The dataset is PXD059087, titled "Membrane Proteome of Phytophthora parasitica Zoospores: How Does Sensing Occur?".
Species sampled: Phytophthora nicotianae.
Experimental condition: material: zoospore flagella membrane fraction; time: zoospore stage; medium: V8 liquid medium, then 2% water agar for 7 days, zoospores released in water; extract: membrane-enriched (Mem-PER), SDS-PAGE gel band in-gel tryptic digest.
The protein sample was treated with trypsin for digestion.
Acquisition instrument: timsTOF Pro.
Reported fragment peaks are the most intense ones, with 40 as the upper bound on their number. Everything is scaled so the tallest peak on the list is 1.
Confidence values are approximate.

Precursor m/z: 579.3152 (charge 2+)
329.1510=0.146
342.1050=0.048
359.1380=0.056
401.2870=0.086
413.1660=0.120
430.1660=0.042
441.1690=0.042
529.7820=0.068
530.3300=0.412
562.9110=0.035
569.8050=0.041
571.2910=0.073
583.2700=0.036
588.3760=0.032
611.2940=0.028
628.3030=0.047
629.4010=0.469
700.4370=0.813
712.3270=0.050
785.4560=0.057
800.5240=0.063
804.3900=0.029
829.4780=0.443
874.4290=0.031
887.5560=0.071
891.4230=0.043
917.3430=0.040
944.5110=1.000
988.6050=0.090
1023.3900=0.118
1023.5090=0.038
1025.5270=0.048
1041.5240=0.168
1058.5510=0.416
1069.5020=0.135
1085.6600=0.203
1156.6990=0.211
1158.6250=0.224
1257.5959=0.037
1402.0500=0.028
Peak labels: 401.2870 is y3 +LLR | 530.3300 is y4 +E | 629.4010 is y5 +V | 700.4370 is y6 +A | 829.4780 is y7 +E | 944.5110 is y8 +D | 1058.5510 is y9 +N | 529.7820 is y9++ | 329.1510 is b3 +VND | 628.3030 is b6 +EAV | 1041.5240 is y9-NH3 | 441.1690 is b4-NH3
Peptide candidates:
  VNDEAVELLR: secure, 99%
Modified residues: none; Molecular formula: C49H84N14O18; Theoretical neutral mass: 1156.6088 Da; Precursor mass error: +6.1 ppm; Share of listed intensity explained: 67%; Bonds covered: 7 of 9; Observed mass: 1156.616 Da; Stretches of unproven order: L8-R10